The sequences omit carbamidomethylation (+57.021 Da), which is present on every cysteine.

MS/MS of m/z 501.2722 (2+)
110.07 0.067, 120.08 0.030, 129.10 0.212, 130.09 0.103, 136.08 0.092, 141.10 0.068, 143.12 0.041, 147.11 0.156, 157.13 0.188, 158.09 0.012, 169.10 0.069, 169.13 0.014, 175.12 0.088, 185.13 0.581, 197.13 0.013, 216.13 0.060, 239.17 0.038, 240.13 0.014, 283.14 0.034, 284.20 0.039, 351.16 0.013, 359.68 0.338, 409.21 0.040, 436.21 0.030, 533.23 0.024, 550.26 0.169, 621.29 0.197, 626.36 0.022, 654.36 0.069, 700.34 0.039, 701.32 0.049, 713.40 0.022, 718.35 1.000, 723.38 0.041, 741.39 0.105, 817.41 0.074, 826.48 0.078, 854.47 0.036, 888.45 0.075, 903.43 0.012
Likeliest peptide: IAVPANSSSR
Confidence in the match: 0.99
Modified residues: none | Molecular formula: C41H72N14O15 | Monoisotopic mass: 1000.5302 Da | Explained intensity: 72% | Precursor neutral mass: 1000.530 Da | Residues the ladder does not order: none
Fragment matches: 141.10 int. PA-28; 157.13 a2; 158.09 y1-17; 169.10 int. PA; 169.13 int. VP-28; 175.12 y1; 185.13 b2; 197.13 int. VP; 283.14 int. PAN; 284.20 b3; 351.16 y7-17(2+); 359.68 y7(2+); 409.21 y8(2+); 436.21 y4; 533.23 y5-17; 550.26 y5; 621.29 y6; 700.34 y7-18; 701.32 y7-17; 718.35 y7; 817.41 y8; 888.45 y9

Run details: Recorded for this sample: organism: microbial mat metagenome (Epsilon- and Gammaproteobacteria); material: filamentous microbial biofilm; setting: shallow-water marine gas vent, about 3 m depth; extract: total protein, Laemmli buffer and urea, in-gel trypsin digest; method: label-free nanoLC-MS/MS, C18, Q Exactive HF, data-dependent acquisition. The proteins had been digested by trypsin.